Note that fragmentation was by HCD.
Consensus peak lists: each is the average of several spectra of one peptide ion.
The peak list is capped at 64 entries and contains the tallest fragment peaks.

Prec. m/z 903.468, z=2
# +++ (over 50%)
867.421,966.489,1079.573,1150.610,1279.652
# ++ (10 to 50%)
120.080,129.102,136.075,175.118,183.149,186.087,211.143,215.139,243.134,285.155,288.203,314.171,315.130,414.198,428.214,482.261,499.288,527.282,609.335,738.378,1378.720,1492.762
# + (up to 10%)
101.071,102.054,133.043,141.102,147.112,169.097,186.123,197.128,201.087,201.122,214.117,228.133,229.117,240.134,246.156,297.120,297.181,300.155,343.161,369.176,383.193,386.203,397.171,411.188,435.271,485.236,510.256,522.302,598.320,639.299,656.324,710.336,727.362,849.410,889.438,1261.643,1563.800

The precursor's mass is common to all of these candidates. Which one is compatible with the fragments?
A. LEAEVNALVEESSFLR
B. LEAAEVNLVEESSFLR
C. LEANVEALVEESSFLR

C, that is, LEANVEALVEESSFLR. Ion types: b and y; matched: 16 for A, 14 for B and 20 for C.

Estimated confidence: 0.99
Peaks accounted for: 1279.65 y11; 966.49 y8; 1150.61 y10; 867.42 y7; 1079.57 y9; 243.13 b2; 175.12 y1; 215.14 a2; 738.38 y6; 609.34 y5; 428.21 b4; 1378.72 y12; 527.28 b5; 314.17 b3; 414.20 internal-EANV; 186.09 internal-AN; 288.20 y2; 315.13 internal-EAN; 1492.76 y13; 285.16 internal-ANV; 120.08 immonium F; 499.29 a5; 1563.80 y14; 510.26 b5-NH3; 1261.64 y11-H2O; 186.12 internal-NV-CO; 214.12 internal-NV; 522.30 y4; 411.19 b4-NH3; 201.12 internal-VE-CO; 727.36 b7; 229.12 internal-VE; 710.34 b7-NH3; 297.12 internal-EAN-H2O; 343.16 internal-NVE; 102.05 immonium E; 300.16 internal-VEA; 435.27 y3; 639.30 b6-NH3; 849.41 y7-H2O; 201.09 internal-EA; 656.32 b6